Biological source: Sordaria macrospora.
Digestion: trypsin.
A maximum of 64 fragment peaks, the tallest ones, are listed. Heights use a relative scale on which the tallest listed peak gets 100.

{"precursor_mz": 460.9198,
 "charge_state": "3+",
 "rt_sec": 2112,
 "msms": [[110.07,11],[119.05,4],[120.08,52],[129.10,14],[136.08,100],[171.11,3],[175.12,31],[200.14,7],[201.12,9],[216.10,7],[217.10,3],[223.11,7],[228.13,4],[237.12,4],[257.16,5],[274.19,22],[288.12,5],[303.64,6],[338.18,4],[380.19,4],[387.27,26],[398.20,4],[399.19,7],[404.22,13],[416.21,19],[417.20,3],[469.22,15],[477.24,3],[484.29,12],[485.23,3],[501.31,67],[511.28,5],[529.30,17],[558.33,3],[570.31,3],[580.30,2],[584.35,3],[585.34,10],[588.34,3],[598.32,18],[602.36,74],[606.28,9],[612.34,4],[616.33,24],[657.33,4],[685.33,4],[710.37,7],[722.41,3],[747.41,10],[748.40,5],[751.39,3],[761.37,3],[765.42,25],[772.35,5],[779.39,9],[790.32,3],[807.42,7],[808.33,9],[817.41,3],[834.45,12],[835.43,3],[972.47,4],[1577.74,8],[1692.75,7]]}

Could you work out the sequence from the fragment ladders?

Taking the precursor at m/z 460.9198 with its charge of 3+, we get a neutral mass of 1379.738 Da.

y ladder from the C-terminus, baseline water + proton = 19.018:
y1 175.12: +156.10 = R
y2 274.19: +99.07 = V
y3 387.27: +113.08 = L/I
y4 501.31: +114.04 = N
y5 602.36: +101.05 = T
y6 765.42: +163.06 = Y
The whole peptide (MH+) lies 615.32 above the last y ion, matching an unassigned stretch

b ladder (N-terminus first), start = proton (1.007):
b2 200.14: +199.13 = possibly A + K (order not shown)
b4 416.21: +216.07 = possibly D + T, or E + S (order not shown)
b5 529.30: +113.09 = L/I
b6 616.33: +87.03 = S
b7 779.39: +163.06 = Y

These steps get as far as <199.13><216.07>LSYTNLVR, leaving the gaps open. Mass does not tell L from I, so L stands for either.

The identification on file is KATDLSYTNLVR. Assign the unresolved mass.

199.13 = KA (calculated 199.132)
216.07 = TD (calculated 216.075)
Peptide mass: 1379.741 Da (calculated).

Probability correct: 0.99
Fragment assignments: 136.08 (Y immonium), 175.12 (y1), 200.14 (b2), 201.12 (int. LS), 216.10 (int. TN), 228.13 (int. NL), 257.16 (y2-NH3), 274.19 (y2), 288.12 (int. ATD), 387.27 (y3), 398.20 (b4-H2O), 399.19 (b4-NH3), 416.21 (b4), 417.20 (int. TDLS), 484.29 (y4-NH3), 501.31 (y4), 511.28 (b5-H2O), 529.30 (b5), 584.35 (y5-H2O), 585.34 (y5-NH3), 588.34 (a6), 598.32 (b6-H2O), 602.36 (y5), 616.33 (b6), 747.41 (y6-H2O), 748.40 (y6-NH3), 751.39 (a7), 765.42 (y6), 779.39 (b7), 834.45 (y7-H2O), 835.43 (y7-NH3)